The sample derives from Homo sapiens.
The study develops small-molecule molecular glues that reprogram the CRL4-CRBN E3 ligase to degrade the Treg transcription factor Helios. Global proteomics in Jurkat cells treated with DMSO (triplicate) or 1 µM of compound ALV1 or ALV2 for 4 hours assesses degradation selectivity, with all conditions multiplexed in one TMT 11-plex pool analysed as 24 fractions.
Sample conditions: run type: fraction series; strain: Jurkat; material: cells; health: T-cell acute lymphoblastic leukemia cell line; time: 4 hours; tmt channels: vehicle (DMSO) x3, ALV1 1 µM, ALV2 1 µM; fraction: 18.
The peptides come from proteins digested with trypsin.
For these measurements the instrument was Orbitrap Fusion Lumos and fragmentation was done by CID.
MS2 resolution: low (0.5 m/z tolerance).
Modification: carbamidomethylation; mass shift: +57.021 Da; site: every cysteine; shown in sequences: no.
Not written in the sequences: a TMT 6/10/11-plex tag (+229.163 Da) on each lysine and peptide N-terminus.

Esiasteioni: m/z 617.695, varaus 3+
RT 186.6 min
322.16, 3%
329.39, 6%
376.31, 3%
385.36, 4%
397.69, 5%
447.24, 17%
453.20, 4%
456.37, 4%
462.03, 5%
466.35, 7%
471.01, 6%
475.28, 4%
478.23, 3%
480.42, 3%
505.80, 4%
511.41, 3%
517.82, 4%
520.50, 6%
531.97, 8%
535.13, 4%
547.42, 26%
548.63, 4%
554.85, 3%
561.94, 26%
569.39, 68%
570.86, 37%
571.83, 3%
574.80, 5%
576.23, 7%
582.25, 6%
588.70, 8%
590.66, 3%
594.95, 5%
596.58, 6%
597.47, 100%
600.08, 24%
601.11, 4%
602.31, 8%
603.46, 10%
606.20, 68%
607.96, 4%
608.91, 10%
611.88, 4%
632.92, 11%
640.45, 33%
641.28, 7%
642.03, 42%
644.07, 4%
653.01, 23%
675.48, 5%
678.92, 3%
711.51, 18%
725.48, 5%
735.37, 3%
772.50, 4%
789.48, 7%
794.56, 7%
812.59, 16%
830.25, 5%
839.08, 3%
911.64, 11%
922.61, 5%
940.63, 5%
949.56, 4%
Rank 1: VPWLSVQTAAPSPLR
Est. probability: 99%
Not ruled out: none found
PTMs: only the fixed ones
Elemental formula: C83[13C]4H140N21[15N]O22
Intensity explained: 60%
From protein: Chondroitin sulfate synthase 2 (CHPF, Q8IZ52)
Residues: 582-596
Species: Homo sapiens
Precursor neutral mass: 1850.063 Da
Residues the ladder does not order: P2-L4, S5-V6, Q7-T8, P11-S12, P13-R15
What each peak is:
322.16, 3% (n/a)
329.39, 6% (b1)
376.31, 3% (n/a)
385.36, 4% (y3)
397.69, 5% (n/a)
447.24, 17% (n/a)
453.20, 4% (n/a)
456.37, 4% (n/a)
462.03, 5% (n/a)
466.35, 7% (n/a)
471.01, 6% (n/a)
475.28, 4% (n/a)
478.23, 3% (n/a)
480.42, 3% (n/a)
505.80, 4% (n/a)
511.41, 3% (n/a)
517.82, 4% (n/a)
520.50, 6% (n/a)
531.97, 8% (n/a)
535.13, 4% (n/a)
547.42, 26% (n/a)
548.63, 4% (n/a)
554.85, 3% (n/a)
561.94, 26% (b8-H2O++)
569.39, 68% (y5)
570.86, 37% (b8++)
571.83, 3% (n/a)
574.80, 5% (n/a)
576.23, 7% (n/a)
582.25, 6% (n/a)
588.70, 8% (n/a)
590.66, 3% (n/a)
594.95, 5% (n/a)
596.58, 6% (n/a)
597.47, 100% (b9-H2O++)
600.08, 24% (n/a)
601.11, 4% (n/a)
602.31, 8% (n/a)
603.46, 10% (n/a)
606.20, 68% (b9++)
607.96, 4% (n/a)
608.91, 10% (n/a)
611.88, 4% (n/a)
632.92, 11% (b10-H2O++)
640.45, 33% (y6)
641.28, 7% (y6 iso1)
642.03, 42% (b10++)
644.07, 4% (n/a)
653.01, 23% (n/a)
675.48, 5% (n/a)
678.92, 3% (n/a)
711.51, 18% (y7)
725.48, 5% (b4)
735.37, 3% (n/a)
772.50, 4% (n/a)
789.48, 7% (n/a)
794.56, 7% (n/a)
812.59, 16% (b5 or y8)
830.25, 5% (n/a)
839.08, 3% (n/a)
911.64, 11% (b6)
922.61, 5% (n/a)
940.63, 5% (y9)
949.56, 4% (n/a)